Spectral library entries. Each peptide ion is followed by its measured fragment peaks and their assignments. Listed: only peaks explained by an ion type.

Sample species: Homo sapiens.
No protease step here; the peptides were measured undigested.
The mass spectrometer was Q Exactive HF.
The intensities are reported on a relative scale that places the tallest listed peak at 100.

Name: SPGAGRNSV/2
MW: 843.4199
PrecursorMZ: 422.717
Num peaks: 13
60.0452 4 a1
70.0659 46 immonium P
72.0815 8 immonium V
127.0866 2 int PG-CO
155.0816 4 int PG
157.0974 32 a2
185.0921 12 b2
224.1027 3 b3-H2O
242.1138 10 b3
532.2849 14 y5
603.3220 8 y6
660.3433 39 y7
757.3945 100 y8
ID confidence: 98%